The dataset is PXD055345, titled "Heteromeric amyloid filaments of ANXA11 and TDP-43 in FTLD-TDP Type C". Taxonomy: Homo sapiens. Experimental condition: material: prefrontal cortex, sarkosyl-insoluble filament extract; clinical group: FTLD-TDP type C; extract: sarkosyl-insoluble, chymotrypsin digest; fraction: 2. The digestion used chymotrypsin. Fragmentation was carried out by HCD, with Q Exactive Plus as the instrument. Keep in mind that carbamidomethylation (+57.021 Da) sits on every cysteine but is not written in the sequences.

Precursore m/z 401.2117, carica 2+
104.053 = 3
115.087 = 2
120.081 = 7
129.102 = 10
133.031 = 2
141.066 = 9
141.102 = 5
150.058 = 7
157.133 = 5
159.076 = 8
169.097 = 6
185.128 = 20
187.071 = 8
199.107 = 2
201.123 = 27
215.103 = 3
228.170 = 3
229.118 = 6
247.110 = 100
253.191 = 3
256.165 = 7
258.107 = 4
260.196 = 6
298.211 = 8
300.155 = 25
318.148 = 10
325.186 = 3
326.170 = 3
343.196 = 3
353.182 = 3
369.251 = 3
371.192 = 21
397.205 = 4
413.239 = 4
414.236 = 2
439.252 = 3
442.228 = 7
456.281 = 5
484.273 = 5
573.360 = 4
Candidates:
- ADIALAPM	secure, 98%
Modified residues: none; Chemical formula: C35H60N8O11S; Calculated monoisotopic mass: 800.4102 Da; Matched intensity: 78%; Cleavages seen: 6 of 7; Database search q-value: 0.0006; Protein: Solute carrier family 25 member 3 (SLC25A3, Q00325); Protein positions: 176-183; Peptide ends: one end was not made by the enzyme; Residues whose order the peaks leave open: A1-D2
Peaks accounted for: [(104.05, "Imm-M"), (141.10, "int AP-CO"), (150.06, "y1"), (157.13, "int IA-CO"), (159.08, "a2"), (169.10, "int AP"), (185.13, "int IA"), (187.07, "b2"), (201.12, "int DI-CO"), (229.12, "int DI"), (247.11, "y2"), (256.17, "int ALA"), (298.21, "int IAL"), (300.16, "b3"), (318.15, "y3"), (343.20, "a4"), (353.18, "b4-H2O"), (369.25, "int IALA"), (371.19, "b4"), (413.24, "int DIAL"), (456.28, "a5"), (484.27, "b5")]